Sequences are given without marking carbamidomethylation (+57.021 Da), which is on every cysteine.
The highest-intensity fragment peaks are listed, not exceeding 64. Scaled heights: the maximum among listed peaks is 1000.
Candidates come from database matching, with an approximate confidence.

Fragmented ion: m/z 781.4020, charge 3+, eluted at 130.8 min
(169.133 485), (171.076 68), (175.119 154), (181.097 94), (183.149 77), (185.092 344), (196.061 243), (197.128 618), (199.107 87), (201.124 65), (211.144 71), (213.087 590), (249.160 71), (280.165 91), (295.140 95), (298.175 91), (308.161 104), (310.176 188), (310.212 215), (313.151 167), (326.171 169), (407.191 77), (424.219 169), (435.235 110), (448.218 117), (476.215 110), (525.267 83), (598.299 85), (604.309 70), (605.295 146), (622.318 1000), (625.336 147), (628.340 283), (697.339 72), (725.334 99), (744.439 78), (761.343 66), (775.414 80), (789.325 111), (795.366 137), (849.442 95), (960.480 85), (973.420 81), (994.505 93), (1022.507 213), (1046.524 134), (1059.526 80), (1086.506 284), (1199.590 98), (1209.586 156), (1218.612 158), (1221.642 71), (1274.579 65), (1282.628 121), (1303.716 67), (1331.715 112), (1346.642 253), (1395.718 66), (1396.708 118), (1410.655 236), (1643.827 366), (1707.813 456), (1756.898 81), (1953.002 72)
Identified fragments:
185.092: a2
213.087: b2
295.140: int. PTN-18
298.175: a3
308.161: b3-18
310.176: y2
310.212: int. IPV
313.151: int. PTN
326.171: b3
407.191: y3-17
424.219: y3
435.235: int. PTVH
476.215: int. PTNY
525.267: y4
598.299: int. PTVHY
604.309: y5-18
605.295: y5-17
622.318: y5
849.442: y8
960.480: y17(2+)
1046.524: y10-64
1209.586: y11-64
1346.642: y12-64
1410.655: y12
1643.827: y15-64
1707.813: y15
1756.898: y16-64
Peptide call: DPIPVLPTVHYNM(ox)GGIPTNYK
Conf.: 99%
Modified residues: oxidation on M13
Formula: C107H164N26O31S
Backbone bonds with an ion: 10 of 20
Protein match: Succinate dehydrogenase [ubiquinone] flavoprotein subunit, mitochondrial (G4LY63)
Residues: 381-401
Protein's organism: Schistosoma mansoni
Precursor neutral mass: 2341.184 Da
Residues the ladder does not order: D1-P2, V5-L6, P7-V9, H10-M13, G14-I16, Y20-K21

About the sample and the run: This sample is of Schistosoma mansoni origin. Conditions of this sample: material: male head; time: adult, 45 days after mouse infection; sex: male. Enzyme used for proteolysis: trypsin.